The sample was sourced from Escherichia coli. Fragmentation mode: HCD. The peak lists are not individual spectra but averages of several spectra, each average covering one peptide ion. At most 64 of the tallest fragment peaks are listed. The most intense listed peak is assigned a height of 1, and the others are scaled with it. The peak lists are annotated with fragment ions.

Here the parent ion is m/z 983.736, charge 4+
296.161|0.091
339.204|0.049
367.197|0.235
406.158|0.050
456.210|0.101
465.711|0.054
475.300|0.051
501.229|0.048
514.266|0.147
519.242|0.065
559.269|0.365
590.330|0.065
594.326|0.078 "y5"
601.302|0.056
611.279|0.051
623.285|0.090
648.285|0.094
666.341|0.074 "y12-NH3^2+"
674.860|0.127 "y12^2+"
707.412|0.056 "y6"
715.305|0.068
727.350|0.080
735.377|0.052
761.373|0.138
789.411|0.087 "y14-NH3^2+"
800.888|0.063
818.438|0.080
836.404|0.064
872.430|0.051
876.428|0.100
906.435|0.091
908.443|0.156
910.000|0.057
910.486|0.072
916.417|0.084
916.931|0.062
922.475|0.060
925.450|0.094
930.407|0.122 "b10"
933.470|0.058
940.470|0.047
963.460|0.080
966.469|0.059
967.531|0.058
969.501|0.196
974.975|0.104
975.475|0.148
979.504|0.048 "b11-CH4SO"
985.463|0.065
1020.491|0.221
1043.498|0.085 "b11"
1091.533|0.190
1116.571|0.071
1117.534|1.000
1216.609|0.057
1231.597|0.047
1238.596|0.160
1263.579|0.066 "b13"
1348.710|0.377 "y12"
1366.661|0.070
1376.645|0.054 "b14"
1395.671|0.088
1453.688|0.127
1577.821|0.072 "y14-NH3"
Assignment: NQAAAM(ox)GGNVIYGISSPSQGMLSSFVPTDSQIIGQVYK
Reliability: low